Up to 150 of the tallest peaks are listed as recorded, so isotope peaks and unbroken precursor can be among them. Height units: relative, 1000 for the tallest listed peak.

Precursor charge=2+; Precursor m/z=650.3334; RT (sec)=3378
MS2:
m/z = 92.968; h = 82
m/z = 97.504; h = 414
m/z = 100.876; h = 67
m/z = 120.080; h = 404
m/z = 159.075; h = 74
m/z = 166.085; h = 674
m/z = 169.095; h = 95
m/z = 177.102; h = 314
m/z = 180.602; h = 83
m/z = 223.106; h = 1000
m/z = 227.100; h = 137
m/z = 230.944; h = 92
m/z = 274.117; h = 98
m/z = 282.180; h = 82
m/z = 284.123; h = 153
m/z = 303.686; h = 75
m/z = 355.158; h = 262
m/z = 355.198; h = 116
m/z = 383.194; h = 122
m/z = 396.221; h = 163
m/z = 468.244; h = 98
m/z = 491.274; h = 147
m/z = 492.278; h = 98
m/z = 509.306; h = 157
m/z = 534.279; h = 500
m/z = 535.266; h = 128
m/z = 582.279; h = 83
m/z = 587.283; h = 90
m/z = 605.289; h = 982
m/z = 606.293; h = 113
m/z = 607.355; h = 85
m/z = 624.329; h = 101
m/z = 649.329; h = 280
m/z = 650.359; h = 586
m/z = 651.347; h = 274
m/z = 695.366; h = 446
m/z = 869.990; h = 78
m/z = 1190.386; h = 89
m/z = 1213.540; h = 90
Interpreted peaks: 166.085 = y1 +F, 223.106 = y2 +G, 605.289 = y6, 284.123 = b3 +DAP, 355.158 = b4 +A, 468.244 = b5 +L, 582.279 = b6 +N, 695.366 = b7 +L, 587.283 = y6-H2O, 159.075 = a2, 169.095 = internal-AP, 227.100 = internal-PE, 282.180 = internal-PAL, 396.221 = internal-PALN, 509.306 = internal-PALNL, 120.080 = Imm-F, 606.293 = y6 M+1
Peptide call: DAPALNLPEGVGF (0.99)
Modified residues: none
Chemical formula: C59H90N14O19
Bonds covered: 7 of 12
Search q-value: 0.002
Residues the ladder does not order: D1-P3, P8-V11

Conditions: Method used for fragmentation: HCD.